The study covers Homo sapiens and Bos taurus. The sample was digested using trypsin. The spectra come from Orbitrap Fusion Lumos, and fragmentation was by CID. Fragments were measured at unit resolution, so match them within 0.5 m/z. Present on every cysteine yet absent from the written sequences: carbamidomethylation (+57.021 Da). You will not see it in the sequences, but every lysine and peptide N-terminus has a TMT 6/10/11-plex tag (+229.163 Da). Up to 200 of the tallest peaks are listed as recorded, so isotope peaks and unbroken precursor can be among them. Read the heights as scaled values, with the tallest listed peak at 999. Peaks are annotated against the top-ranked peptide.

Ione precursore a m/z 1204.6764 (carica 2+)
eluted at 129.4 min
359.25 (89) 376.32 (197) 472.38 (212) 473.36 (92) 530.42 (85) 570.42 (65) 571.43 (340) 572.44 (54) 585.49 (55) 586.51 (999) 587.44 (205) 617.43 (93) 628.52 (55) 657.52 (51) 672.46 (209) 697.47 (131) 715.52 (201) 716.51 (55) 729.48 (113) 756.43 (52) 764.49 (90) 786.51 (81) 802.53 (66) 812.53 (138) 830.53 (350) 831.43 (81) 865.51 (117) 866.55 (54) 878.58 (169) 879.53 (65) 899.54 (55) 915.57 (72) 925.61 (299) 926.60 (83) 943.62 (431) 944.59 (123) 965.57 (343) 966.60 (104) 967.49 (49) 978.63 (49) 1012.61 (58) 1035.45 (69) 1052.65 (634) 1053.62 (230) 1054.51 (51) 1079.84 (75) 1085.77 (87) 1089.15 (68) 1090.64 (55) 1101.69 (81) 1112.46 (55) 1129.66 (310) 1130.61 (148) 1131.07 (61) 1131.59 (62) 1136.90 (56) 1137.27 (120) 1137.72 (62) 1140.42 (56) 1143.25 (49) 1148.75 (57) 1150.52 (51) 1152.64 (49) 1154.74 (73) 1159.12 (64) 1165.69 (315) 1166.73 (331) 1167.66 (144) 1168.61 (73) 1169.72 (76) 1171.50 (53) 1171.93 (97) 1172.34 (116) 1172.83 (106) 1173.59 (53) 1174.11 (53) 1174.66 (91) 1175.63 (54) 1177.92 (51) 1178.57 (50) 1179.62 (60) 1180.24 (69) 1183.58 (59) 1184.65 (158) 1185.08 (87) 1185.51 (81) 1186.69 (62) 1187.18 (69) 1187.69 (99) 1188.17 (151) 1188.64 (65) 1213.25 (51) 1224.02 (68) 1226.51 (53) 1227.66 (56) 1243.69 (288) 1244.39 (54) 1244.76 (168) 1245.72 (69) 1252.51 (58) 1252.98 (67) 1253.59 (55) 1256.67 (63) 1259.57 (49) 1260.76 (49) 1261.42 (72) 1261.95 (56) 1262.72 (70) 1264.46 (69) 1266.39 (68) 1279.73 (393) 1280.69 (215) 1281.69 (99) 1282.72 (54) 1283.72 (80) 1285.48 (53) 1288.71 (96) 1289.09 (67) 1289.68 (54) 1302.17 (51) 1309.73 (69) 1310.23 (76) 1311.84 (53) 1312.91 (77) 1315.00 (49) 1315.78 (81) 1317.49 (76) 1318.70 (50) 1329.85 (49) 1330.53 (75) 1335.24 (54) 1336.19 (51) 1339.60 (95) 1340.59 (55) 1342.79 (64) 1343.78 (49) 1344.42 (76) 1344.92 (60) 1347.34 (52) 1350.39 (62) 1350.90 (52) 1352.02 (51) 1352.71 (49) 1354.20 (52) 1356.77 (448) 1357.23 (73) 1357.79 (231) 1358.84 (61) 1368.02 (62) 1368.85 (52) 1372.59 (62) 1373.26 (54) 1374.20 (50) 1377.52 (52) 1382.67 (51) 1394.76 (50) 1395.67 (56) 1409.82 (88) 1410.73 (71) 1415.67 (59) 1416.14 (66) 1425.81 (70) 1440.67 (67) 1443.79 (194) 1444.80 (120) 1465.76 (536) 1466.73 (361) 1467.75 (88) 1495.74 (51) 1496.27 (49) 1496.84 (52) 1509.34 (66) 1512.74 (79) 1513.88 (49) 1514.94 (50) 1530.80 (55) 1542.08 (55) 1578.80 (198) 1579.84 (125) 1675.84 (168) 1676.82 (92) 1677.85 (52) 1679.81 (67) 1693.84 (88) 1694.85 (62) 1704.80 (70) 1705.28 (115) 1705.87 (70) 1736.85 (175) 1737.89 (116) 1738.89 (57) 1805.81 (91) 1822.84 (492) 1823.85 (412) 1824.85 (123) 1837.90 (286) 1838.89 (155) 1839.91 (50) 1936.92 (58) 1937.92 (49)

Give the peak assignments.
376.32	y1 +K
586.51	y3 +PL
715.52	y4 +E
878.58	y5 +Y
965.57	y6 +S
1052.65	y7 +S
1165.69	y8 +L
1279.73	y9 +N
1465.76	y10 +W
1578.80	y11 +L
1736.85	y13 +GT
1837.90	y14 +T
359.25	b1 +E
571.43	b3 +LV
672.46	b4 +T
729.48	b5 +G
830.53	b6 +T
943.62	b7 +L
1129.66	b8 +W
1243.69	b9 +N
1356.77	b10 +L
1443.79	b11 +S
1530.80	b12 +S
1693.84	b13 +Y
1822.84	b14 +E
697.47	y4-H2O
1262.72	y9-NH3
812.53	b6-H2O
925.61	b7-H2O
1425.81	b11-H2O
1675.84	b13-H2O
802.53	a6
915.57	a7
1101.69	a8
472.38	b2 or y2-NH3
572.44	b3 M+1
587.44	y3 M+1
716.51	y4 M+1
831.43	b6 M+1
879.53	y5 M+1
926.60	b7-H2O M+1
944.59	b7 M+1
966.60	y6 M+1
1053.62	y7 M+1
1130.61	b8 M+1
1280.69	y9 M+1
1444.80	b11 M+1
1466.73	y10 M+1
1579.84	y11 M+1
1676.82	b13-H2O M+1
1694.85	b13 M+1
1737.89	y13 M+1
1823.85	b14 M+1
1838.89	y14 M+1

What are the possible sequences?
ELVTGTLWNLSSYEPLK
How sure: 0.99

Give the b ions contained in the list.
b1, b3, b4, b5, b6, b7, b8, b9, b10, b11, b12, b13 and b14.

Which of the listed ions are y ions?
y1, y3, y4, y5, y6, y7, y8, y9, y10, y11, y13 and y14.